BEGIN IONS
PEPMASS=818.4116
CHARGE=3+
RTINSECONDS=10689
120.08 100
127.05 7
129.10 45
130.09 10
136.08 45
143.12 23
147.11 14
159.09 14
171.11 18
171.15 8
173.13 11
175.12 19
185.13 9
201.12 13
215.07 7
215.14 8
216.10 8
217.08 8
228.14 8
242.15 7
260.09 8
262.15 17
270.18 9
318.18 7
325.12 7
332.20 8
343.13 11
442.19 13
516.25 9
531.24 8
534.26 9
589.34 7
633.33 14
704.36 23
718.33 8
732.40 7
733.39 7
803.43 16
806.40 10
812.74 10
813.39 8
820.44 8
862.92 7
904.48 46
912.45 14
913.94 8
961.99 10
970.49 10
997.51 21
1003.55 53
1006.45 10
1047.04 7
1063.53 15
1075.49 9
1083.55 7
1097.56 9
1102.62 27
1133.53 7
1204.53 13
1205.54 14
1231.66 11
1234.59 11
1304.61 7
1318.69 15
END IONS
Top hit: D(+57.02)STVAVVVYDITNANSFHQTSK [less likely, 15%]; (+57.02)-DSTVAVVVYDITNANSFHQTSK [less likely, 15%]
The peaks do not settle the modification site.
Observed mass: 2452.213 Da
Annotation for the first candidate: imm F (120.08), y1-H2O (129.10), y1-NH3 (130.09), imm Y (136.08), y1 (147.11), b2 (260.09), VAV internal (270.18), b3-H2O (343.13), b4-H2O (442.19), b5 (531.24), precursor-NH3+++ (812.74), y14++ (813.39), y15++ (862.92), y16++ (912.45), y17++ (961.99), y18++ (997.51), y19++ (1047.04), y20++ (1097.56), y10 (1133.53), y11 (1234.59)

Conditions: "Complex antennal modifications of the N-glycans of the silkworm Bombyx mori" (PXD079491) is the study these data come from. The sample was taken from Bombyx mori. The study characterises the N-glycome and N-glycoproteome of the silkworm Bombyx mori larvae and pupae, including virus-susceptible and virus-resistant strains, and finds glucuronylated and phosphorylcholine-modified glycans. The deposited run is a HILIC-enriched tryptic glycopeptide sample used to identify which proteins carry these glycans. Silkworm proteins, HILIC-enriched and trypsin-digested in solution (or gel bands in-gel digested), run on an Ultimate 3000 nano-HPLC with PepMap precolumn and a Q Exactive HF by LC-MS/MS. Proteolytic enzyme: trypsin. The measurements used Q Exactive HF as the mass spectrometer and HCD for fragmentation.